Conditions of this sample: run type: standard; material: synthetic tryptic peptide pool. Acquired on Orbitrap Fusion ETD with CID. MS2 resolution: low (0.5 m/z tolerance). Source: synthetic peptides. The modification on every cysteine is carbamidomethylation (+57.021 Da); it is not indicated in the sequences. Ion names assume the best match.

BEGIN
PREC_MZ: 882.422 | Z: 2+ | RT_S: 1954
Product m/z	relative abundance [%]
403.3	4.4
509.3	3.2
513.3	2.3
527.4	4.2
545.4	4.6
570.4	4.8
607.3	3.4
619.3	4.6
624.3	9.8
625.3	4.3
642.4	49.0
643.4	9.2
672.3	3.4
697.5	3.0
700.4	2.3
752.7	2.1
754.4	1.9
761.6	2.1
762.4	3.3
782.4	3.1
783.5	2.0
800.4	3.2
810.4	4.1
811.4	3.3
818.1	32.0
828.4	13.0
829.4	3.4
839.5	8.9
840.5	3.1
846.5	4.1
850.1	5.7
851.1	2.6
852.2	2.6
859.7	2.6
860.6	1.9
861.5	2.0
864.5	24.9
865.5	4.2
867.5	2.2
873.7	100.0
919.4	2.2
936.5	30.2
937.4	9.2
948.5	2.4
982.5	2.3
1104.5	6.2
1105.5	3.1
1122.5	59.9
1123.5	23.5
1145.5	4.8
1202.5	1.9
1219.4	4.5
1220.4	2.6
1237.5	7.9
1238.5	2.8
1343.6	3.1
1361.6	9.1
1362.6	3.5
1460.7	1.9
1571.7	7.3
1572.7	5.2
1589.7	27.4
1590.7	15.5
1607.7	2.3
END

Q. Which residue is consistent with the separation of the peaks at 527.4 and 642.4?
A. Observed 115.0, residue mass 115.0, matched to aspartate (D).

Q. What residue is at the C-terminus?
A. R, arginine.

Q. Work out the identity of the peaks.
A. {"403.3": "y3", "619.3": "y5", "782.4": "y6", "839.5": "y7", "936.5": "y8", "1122.5": "y9", "1237.5": "y10", "697.5": "y11²⁺", "761.6": "y12²⁺", "818.1": "y13²⁺", "527.4": "b4", "642.4": "b5", "828.4": "b6", "982.5": "b8", "1145.5": "b9", "1361.6": "b11", "1589.7": "b13", "919.4": "y8-NH3", "1104.5": "y9-H2O", "1219.4": "y10-H2O", "509.3": "b4-H2O", "624.3": "b5-H2O", "810.4": "b6-H2O", "1343.6": "b11-H2O", "1571.7": "b13-H2O", "800.4": "a6", "873.7": "prec-H2O²⁺", "643.4": "b5 isotope", "783.5": "y6 isotope", "829.4": "b6 isotope", "840.5": "y7 isotope", "937.4": "y8 isotope", "1123.5": "y9 isotope", "1238.5": "y10 isotope", "1362.6": "b11 isotope", "1590.7": "b13 isotope"}

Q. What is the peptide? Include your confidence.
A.
#1 ELQRDWPGYSEIDR 0.99

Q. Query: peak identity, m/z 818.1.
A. The peak at m/z 818.1 belongs to y13²⁺, i.e. the last 13 residues (LQRDWPGYSEIDR), charge 2+.

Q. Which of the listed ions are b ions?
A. b4, b5, b6, b8, b9, b11 and b13.

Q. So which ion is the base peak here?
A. The peak at m/z 873.7 is assigned to prec-H2O²⁺, which represents the whole peptide after loss of water.

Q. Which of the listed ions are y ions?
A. y3, y5, y6, y7, y8, y9, y10, y11, y12 and y13.